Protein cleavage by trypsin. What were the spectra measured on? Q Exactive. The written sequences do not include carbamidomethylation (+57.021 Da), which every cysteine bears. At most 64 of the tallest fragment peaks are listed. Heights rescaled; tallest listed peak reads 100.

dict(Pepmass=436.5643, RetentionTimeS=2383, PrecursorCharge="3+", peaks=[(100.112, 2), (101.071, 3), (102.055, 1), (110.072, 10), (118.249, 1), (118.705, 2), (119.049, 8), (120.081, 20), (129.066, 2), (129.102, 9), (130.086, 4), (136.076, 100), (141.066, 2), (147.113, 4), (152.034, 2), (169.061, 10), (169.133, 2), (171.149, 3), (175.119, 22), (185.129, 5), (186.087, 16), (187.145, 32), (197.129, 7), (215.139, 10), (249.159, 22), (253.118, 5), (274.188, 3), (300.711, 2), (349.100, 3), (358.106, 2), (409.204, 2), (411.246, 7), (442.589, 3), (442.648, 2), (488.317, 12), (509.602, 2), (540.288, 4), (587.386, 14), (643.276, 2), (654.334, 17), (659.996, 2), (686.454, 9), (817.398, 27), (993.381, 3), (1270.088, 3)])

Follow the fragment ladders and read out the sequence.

Converting the precursor at m/z 436.5643 (3+) to neutral mass gives 1306.671 Da.

y fragments, read from the C-terminus, starting with one water and one proton (19.018):
y1 175.119: +156.101 = R
y2 274.188: +99.069 = V
y3 411.246: +137.058 = H
y4 540.288: +129.042 = E
y5 654.334: +114.046 = N
y6 817.398: +163.064 = Y
Last y ion to MH+: 490.28 = a gap, left open

What the steps support is [490.28]YNEHVR; they leave the rest open.

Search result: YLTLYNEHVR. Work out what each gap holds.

YLTL accounts for the 490.28 gap (calc. 490.279).
Calculated mass 1306.667 Da; observed 1306.671 Da.

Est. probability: 99%
Marked peaks:
| m/z | ion |
|---|---|
| 102.055 | imm(E) |
| 110.072 | imm(H) |
| 136.076 | imm(Y) |
| 175.119 | y1 |
| 187.145 | internal LT-CO |
| 197.129 | internal LT-H2O |
| 215.139 | internal LT |
| 249.159 | a2 |
| 274.188 | y2 |
| 409.204 | y6 2+ |
| 411.246 | y3 |
| 540.288 | y4 |
| 654.334 | y5 |
| 817.398 | y6 |